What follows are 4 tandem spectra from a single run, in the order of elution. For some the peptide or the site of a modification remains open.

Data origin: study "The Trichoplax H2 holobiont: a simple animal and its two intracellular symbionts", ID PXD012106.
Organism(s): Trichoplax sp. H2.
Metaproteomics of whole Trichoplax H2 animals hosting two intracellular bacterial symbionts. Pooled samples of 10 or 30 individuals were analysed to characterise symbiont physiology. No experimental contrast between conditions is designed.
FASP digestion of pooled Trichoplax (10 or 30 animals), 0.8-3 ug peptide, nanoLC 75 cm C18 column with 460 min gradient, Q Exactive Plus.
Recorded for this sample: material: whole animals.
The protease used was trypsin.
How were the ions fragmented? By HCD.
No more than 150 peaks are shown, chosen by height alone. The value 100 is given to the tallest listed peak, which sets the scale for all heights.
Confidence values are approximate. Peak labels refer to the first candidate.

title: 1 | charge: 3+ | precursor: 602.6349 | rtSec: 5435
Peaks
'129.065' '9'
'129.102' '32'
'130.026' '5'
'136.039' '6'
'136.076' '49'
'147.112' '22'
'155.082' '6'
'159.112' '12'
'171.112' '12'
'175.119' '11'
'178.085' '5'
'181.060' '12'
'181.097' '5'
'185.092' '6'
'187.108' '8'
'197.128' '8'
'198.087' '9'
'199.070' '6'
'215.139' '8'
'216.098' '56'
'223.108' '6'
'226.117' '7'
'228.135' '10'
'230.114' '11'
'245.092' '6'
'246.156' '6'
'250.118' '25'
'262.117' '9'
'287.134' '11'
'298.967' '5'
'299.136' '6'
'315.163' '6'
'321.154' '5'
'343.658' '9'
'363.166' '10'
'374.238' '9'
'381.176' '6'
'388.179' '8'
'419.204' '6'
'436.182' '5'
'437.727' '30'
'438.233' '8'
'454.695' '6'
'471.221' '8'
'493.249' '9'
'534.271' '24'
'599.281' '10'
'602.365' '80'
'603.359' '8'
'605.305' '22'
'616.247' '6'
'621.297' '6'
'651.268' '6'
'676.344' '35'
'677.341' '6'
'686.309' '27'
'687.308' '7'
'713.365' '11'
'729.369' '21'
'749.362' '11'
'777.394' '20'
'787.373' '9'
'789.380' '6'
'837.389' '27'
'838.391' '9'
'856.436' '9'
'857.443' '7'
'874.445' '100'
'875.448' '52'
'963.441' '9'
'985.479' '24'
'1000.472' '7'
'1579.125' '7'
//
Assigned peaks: y1 = 147.112 | y3 = 374.238 | y4 = 534.271 | y5 = 605.305 | y6 = 676.344 | y7 = 777.394 | y8 = 874.445 | y8^2 = 437.727 | b2 = 216.098 | b3 = 287.134 | b4 = 388.179 | y1-H2O = 129.102 | y8-H2O = 856.436 | y9-NH3 = 985.479 | y9-NH3^2 = 493.249 | b2-H2O = 198.087 | b2-NH3 = 199.070 | b5-H2O = 471.221 | b6-H2O = 599.281 | b7-H2O = 686.309 | int SV-CO = 159.112 | int SV = 187.108 | int QP = 226.117 | int VQ = 228.135 | int TQ = 230.114 | int QSV = 315.163 | y6 13C = 677.341 | b7-H2O 13C = 687.308 | y8-H2O 13C = 857.443 | y8 13C = 875.448
Peptide call: SQATTQSVQPTAAC[Carbamidomethyl]NIK with an M+1 precursor
Estimated probability: 0.99
Elemental formula: C73H125N23O28S
Matched intensity: 55%
Bond coverage: 10 of 16
Residues the ladder does not order: S1-Q2, T5-Q9, N15-I16

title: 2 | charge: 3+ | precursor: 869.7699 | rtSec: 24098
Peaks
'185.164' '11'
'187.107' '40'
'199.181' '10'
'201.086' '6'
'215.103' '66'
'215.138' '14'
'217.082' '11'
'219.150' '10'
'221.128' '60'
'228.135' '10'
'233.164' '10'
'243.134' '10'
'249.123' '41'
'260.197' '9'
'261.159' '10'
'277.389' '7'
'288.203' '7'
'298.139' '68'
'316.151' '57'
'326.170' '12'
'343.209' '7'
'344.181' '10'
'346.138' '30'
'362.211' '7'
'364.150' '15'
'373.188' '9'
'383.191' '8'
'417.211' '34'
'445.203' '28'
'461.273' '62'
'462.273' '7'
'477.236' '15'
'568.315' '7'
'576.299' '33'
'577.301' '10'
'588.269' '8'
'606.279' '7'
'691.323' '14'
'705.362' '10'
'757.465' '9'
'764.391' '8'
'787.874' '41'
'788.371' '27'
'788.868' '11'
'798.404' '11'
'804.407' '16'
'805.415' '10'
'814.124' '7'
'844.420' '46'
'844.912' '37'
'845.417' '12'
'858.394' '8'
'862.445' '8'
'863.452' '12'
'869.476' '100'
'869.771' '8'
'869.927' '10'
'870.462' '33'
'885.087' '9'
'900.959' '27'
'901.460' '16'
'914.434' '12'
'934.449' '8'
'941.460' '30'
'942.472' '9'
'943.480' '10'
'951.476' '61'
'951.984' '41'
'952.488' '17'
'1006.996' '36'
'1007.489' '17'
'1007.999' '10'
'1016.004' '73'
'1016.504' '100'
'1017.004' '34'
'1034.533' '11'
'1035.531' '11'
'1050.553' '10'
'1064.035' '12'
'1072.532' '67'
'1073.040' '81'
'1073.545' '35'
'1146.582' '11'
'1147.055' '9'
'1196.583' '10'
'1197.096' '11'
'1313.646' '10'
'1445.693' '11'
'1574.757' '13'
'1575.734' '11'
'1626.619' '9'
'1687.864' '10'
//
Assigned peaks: y2 = 260.197 | y4 = 461.273 | y6 = 691.323 | y7 = 804.407 | y8 = 941.460 | y11 = 1313.646 | y13 = 1574.757 | y13^2 = 787.874 | y14^2 = 844.420 | y15^2 = 900.959 | y16^2 = 951.476 | y18^2 = 1072.532 | y19^3 = 764.391 | y20^2 = 1196.583 | b2 = 215.103 | b3 = 316.151 | b5 = 576.299 | b10 = 1146.582 | b17^2 = 1016.004 | y18-NH3^2 = 1064.035 | b3-H2O = 298.139 | b4-H2O = 445.203 | b17-H2O^2 = 1006.996 | a2 = 187.107 | int TL = 215.138 | int DT = 217.082 | int TF-CO = 221.128 | int IN = 228.135 | int FL-CO = 233.164 | int LE = 243.134 | int TF = 249.123 | int FL = 261.159 | int LET-H2O = 326.170 | int LET = 344.181 | int DTF-H2O = 346.138 | int DTF = 364.150 | int DTFL = 477.236 | y4 13C = 462.273 | b5 13C = 577.301 | y13^2 13C = 788.371 | y13^2 13C2 = 788.868 | y7 13C = 805.415 | y15^2 13C = 901.460 | y8 13C = 942.472 | y8 13C2 = 943.480 | y16^2 13C = 951.984 | y16^2 13C2 = 952.488 | b17^2 13C = 1016.504 | b17^2 13C2 = 1017.004 | y18^2 13C = 1073.040 | y18^2 13C2 = 1073.545
Peptide call: VDTFLETLINFDKEHIDDSNLK with an M+1 precursor
Estimated probability: 0.99
Elemental formula: C116H180N28O40
Matched intensity: 73%
Bond coverage: 16 of 21
Residues the ladder does not order: V1-D2, D12-E14, S19-N20, L21-K22

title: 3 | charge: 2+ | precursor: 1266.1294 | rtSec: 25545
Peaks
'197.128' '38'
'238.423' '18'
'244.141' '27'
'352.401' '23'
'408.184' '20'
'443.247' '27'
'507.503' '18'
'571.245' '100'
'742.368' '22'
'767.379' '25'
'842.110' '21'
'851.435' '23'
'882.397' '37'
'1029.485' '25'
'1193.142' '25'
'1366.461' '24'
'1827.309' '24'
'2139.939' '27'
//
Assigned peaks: y4 = 443.247 | b2 = 244.141 | b5 = 571.245 | b7 = 767.379 | b8 = 882.397 | b9 = 1029.485 | int PV = 197.128
Peptide call: SRPDDPVDFLAEYLLQNNPVID with an M+1 precursor
Estimated probability: 0.60

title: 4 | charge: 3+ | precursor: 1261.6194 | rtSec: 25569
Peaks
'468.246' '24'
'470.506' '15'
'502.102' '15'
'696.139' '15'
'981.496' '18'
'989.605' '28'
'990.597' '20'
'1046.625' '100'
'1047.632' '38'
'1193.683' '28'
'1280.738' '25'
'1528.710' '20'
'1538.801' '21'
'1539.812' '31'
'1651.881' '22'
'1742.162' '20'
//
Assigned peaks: y4 = 468.246 | y9 = 989.605 | y10 = 1046.625 | y11 = 1193.683 | y12 = 1280.738 | y14 = 1538.801 | y15 = 1651.881 | y10 13C = 1047.632 | y14 13C = 1539.812
Peptide call: SGFFM[Oxidation]EPAVLTNVADDNYAAIEESFGPVLVISSFK with an M+2 precursor
Estimated probability: 0.55